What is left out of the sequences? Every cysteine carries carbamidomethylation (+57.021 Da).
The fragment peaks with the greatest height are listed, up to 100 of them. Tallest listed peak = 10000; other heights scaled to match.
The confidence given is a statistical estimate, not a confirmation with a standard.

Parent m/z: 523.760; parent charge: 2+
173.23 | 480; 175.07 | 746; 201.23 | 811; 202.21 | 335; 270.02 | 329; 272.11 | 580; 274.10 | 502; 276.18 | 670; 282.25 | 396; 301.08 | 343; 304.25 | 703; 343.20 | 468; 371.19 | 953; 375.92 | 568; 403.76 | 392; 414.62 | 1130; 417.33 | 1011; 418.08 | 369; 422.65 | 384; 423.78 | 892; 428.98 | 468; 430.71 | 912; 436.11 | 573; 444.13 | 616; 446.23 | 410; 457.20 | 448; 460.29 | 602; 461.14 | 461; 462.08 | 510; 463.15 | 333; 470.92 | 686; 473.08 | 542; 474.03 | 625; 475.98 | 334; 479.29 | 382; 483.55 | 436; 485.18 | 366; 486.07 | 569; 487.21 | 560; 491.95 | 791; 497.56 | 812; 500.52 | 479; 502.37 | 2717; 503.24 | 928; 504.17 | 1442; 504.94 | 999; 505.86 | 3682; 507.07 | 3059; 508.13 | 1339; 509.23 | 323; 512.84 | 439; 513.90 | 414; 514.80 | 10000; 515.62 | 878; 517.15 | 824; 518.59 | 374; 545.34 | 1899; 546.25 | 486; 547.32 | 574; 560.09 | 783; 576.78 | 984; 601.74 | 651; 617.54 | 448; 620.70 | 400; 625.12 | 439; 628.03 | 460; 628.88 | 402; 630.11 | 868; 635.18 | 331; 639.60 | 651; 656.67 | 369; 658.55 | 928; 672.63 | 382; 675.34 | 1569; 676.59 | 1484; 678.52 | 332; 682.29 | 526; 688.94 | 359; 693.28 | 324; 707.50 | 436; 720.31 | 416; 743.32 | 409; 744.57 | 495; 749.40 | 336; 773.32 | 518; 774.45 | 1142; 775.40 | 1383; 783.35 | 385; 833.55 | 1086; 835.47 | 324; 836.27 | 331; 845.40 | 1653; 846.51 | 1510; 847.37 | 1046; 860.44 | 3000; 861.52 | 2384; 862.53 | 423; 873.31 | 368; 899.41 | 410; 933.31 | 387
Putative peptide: GESDIQLER
Posterior probability: 50%
Lower-ranked matches: GESDLQLER [50%]
Leucine and isoleucine cannot be told apart here.
Peaks accounted for (top candidate):
  175.07 y1
  274.10 b3
  304.25 y2
  371.19 b4-18
  417.33 y3
  430.71 y7^2
  502.37 b5
  503.24 b5 M+1
  514.80 precursor-18^2
  545.34 y4
  546.25 y4 M+1
  658.55 y5
  743.32 b7
  860.44 y7

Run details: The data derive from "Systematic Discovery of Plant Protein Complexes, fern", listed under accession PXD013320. The material is from Ceratopteris richardii. The sample: run type: fraction series; material: frond extract; extract: native extract, size exclusion chromatography. Protease for the digest: trypsin. Instrument for these spectra: Orbitrap Fusion. Fragment m/z values are accurate only to about 0.5.